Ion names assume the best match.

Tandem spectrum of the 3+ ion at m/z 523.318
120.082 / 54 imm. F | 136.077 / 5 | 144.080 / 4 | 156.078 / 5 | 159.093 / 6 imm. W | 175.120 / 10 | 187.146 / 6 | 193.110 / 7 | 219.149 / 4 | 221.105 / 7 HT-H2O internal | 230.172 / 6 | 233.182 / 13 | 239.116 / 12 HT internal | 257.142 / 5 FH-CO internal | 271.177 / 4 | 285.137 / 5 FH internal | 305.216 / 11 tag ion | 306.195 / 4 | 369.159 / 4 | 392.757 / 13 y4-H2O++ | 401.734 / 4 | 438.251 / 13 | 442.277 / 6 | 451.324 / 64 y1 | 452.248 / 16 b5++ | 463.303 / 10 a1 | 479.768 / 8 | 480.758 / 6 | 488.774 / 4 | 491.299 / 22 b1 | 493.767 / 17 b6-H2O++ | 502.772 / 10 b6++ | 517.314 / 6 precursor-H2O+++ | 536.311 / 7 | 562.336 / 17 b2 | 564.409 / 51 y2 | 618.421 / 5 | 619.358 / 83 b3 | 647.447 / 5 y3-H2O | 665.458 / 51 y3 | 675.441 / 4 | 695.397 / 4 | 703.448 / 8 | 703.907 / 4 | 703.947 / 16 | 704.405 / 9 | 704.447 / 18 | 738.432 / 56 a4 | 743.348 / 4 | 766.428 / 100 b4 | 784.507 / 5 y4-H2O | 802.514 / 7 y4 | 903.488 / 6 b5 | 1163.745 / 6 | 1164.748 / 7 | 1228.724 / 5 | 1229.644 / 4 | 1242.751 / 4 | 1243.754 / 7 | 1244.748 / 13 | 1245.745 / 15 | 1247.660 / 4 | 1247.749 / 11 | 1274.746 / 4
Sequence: [TMTpro]-WAGFHTIK[TMTpro]
Confidence: very high, 99%
Modifications: a TMTpro tag on the N-terminus and a TMTpro tag on K8 | Calculated mass: 1566.9168 Da | Explained intensity: 70% | Bonds covered: 7 of 7 | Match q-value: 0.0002 | Protein match: SURP and G-patch domain-containing protein 2 (Sugp2, Q8CH09) | Organism: Mus musculus | Measured neutral mass: 1566.932 Da

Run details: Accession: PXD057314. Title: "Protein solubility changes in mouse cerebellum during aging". Sample organism: Mus musculus. Tissue fractions separated on short gels, in-gel trypsin digestion, TMT 18-plex labelling, pooling, basic pH RP offline fractionation, then nano C18 RP LC-MS/MS (90 min) on Orbitrap Exploris 480 in data-dependent HCD mode. Digestion was done with trypsin. The measurements used Orbitrap Exploris 480 as the mass spectrometer and HCD for fragmentation.